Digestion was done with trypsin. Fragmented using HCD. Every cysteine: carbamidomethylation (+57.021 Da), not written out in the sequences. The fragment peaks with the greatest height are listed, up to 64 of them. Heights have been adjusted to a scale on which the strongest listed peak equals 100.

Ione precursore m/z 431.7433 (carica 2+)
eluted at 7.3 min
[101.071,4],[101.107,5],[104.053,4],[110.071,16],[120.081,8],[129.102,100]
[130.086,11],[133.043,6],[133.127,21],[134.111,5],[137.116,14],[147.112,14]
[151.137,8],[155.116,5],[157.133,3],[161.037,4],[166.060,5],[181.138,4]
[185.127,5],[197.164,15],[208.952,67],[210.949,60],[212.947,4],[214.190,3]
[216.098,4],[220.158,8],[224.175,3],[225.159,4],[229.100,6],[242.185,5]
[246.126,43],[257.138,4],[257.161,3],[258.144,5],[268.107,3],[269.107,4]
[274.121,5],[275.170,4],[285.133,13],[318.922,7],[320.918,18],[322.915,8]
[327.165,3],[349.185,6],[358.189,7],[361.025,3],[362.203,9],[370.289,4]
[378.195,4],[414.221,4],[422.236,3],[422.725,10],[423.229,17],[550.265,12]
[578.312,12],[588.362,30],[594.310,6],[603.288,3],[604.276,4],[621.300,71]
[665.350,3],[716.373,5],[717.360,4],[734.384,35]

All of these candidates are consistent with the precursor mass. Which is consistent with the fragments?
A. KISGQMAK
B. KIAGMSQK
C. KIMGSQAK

Candidate B.

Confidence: highly likely, 95%
Identified fragments: 147.11 y1, 275.17 y2, 362.20 y3, 550.27 y5, 621.30 y6, 734.38 y7, 242.19 b2, 716.37 b7, 129.10 y1-H2O, 130.09 y1-NH3, 257.16 y2-H2O, 258.14 y2-NH3, 603.29 y6-H2O, 604.28 y6-NH3, 717.36 y7-NH3, 224.18 b2-H2O, 225.16 b2-NH3, 101.11 a1, 214.19 a2, 423.23 parent-NH3 2+, 101.07 immonium Q, 104.05 immonium M